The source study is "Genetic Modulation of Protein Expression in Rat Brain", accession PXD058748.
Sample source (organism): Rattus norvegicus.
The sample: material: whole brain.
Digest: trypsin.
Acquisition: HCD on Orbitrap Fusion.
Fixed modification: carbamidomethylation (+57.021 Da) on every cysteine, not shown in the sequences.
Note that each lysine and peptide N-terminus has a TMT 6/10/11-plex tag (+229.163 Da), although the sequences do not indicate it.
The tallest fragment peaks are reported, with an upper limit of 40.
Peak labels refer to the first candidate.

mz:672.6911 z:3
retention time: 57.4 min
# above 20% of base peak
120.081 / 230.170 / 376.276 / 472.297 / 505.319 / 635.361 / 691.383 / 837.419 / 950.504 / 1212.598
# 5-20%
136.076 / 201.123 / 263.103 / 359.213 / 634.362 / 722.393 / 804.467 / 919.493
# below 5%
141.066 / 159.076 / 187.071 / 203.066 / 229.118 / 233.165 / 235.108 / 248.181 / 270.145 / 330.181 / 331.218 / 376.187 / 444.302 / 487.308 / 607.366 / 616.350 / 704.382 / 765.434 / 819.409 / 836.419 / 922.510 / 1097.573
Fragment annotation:
376.28 → y1
505.32 → y2
634.36 → y3
691.38 → y4
804.47 → y5
919.49 → y6
359.21 → b1
472.30 → b2
635.36 → b3
722.39 → b4
837.42 → b5
950.50 → b6
1097.57 → b7
1212.60 → b8
487.31 → y2-H2O
616.35 → y3-H2O
704.38 → b4-H2O
819.41 → b5-H2O
331.22 → a1
444.30 → a2
607.37 → a3
922.51 → a6
159.08 → internal GE-CO
187.07 → internal GE
201.12 → internal DL-CO
203.07 → internal SD
229.12 → internal DL
235.11 → internal FD-CO
263.10 → internal FD
376.19 → internal DLF
120.08 → immonium F
136.08 → immonium Y
230.17 → cleaved tag
Peptide: ELYSDLFDIGEEK (99%)
Chemical formula: C86[13C]8H144N16[15N]2O30; Monoisotopic mass: 2015.0505 Da; Precursor error: +0.5 ppm; Cleavages seen: 12 of 12; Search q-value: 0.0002; From protein: cAMP and cAMP-inhibited cGMP 3',5'-cyclic phosphodiesterase 10A (Pde10a, Q9QYJ6); Residues: 308-320; Protein's organism: Rattus norvegicus; Neutral mass: 2015.051 Da; Order not shown by the fragments: none